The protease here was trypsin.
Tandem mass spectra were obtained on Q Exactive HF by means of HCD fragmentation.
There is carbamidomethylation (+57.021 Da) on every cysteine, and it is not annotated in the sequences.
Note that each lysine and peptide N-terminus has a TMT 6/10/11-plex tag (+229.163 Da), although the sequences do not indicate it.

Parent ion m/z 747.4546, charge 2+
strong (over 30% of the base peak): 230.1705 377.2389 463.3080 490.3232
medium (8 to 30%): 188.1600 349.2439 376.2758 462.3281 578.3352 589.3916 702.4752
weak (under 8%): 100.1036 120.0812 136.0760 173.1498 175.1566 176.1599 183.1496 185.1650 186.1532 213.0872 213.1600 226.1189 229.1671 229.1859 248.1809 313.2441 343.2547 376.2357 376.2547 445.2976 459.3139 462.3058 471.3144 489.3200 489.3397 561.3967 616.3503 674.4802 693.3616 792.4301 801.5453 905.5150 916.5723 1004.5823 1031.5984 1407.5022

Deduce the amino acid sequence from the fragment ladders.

Precursor m/z 747.4546, charge 2+, neutral mass 1492.895 Da.

y series, C-terminal residue first, counted from water plus a proton (19.018):
y1 376.2758: +357.2580 = K(+229.16)
y2 463.3080: +87.0322 = S
y3 578.3352: +115.0272 = D
y4 693.3616: +115.0264 = D
y5 792.4301: +99.0685 = V
y6 905.5150: +113.0849 = L/I
y7 1004.5823: +99.0673 = V
The gap from the last y ion to the whole peptide (MH+) is 489.32, which corresponds to a gap (could be F + L/I, after taking off the terminal +229.16, in either order)

b series, N-terminal end first, starting from the mass of a proton (1.007):
b1 377.2389: +376.2316 = F with the terminal +229.16
b2 490.3232: +113.0843 = L/I
b3 589.3916: +99.0684 = V
b4 702.4752: +113.0836 = L/I
b5 801.5453: +99.0701 = V
b6 916.5723: +115.0270 = D
b7 1031.5984: +115.0261 = D
Taking water and the last b ion from MH+ leaves 444.29 = a gap (could be K(+229.16) + S, in either order)

We match the spectrum to FIVIVDDSK, calculated mass 1492.891 Da. These steps cannot tell L from I.

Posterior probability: 99%
Peak assignments: 120.0812 -> Imm-F | 185.1650 -> internal-IV-28 | 213.1600 -> internal-IV | 230.1705 -> intact tag | 349.2439 -> a1 | 376.2758 -> y1 | 377.2389 -> b1 | 445.2976 -> y2-18 | 462.3281 -> a2 | 463.3080 -> y2 | 490.3232 -> b2 | 561.3967 -> a3 | 578.3352 -> y3 | 589.3916 -> b3 | 674.4802 -> a4 | 693.3616 -> y4 | 702.4752 -> b4 | 792.4301 -> y5 | 801.5453 -> b5 | 905.5150 -> y6 | 916.5723 -> b6 | 1004.5823 -> y7 | 1031.5984 -> b7